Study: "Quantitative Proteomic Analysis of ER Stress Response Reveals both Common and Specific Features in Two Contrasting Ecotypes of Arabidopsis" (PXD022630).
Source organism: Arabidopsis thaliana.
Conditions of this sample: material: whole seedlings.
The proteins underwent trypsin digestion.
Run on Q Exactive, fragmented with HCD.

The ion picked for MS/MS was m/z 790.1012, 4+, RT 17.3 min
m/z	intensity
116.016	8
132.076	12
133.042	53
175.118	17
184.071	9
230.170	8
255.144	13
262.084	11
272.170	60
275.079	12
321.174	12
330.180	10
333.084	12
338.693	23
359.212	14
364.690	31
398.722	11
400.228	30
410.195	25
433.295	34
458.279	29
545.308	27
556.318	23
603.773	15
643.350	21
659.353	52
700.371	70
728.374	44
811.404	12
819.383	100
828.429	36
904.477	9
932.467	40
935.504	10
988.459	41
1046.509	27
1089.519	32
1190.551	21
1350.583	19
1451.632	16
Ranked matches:
1) (tmt)-EVSNC(cam)INC(cam)DGAGSLTC(cam)TTC(cam)QGSGVQPR (0.99)
Modifications: a TMT 6/10/11-plex tag on the N-terminus, carbamidomethylation on C5, carbamidomethylation on C8, carbamidomethylation on C16 and carbamidomethylation on C19 | Error: -4.4 ppm | Explained intensity: 74% | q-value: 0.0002
Peak assignments: Imm-C(cam) (133.042), y1 (175.118), whole tag (230.170), y2-NH3 (255.144), TC(cam) internal (262.084), y2 (272.170), NC(cam) internal (275.079), C(cam)DG internal (333.084), b1 (359.212), y3 (400.228), b2 (458.279), b3 (545.308), y5 (556.318), y6 (643.350), b4 (659.353), y7 (700.371), y8-NH3 (811.404), b5 (819.383), y8 (828.429), a6 (904.477), b6 (932.467), y9 (988.459), b7 (1046.509), y11 (1190.551), y12 (1350.583), y13 (1451.632)